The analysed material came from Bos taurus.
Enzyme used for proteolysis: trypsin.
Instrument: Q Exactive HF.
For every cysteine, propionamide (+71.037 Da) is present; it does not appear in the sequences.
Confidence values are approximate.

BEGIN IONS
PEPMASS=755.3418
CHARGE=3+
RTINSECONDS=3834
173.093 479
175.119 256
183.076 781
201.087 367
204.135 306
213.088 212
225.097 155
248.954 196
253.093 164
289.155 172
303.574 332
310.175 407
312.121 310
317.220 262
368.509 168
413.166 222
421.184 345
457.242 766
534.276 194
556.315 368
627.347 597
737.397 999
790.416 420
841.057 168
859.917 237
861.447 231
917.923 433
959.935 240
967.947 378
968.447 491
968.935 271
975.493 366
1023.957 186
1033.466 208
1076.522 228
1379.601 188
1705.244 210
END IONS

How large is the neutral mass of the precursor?
First m/z − 1.00728, then × 3: 2263.004 Da.

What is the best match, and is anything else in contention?
EAETDNLDHYTNAYAVFYK
Confidence: secure, 99%
Could also be: nothing close

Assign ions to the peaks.
  310.175 y2
  457.242 y3
  556.315 y4
  627.347 y5
  790.416 y6
  861.447 y7
  975.493 y8
  1076.522 y9
  859.917 y14^2
  967.947 y16^2
  201.087 b2
  1023.957 y17-NH3^2
  183.076 b2-H2O
  312.121 b3-H2O
  413.166 b4-H2O
  968.935 b17-H2O^2
  173.093 a2
  225.097 int. DH-CO
  253.093 int. DH
  968.447 y16^2 isotope

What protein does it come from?
Glycine N-acyltransferase-like protein (GLYATL3, E1BI09), residues 62 to 80.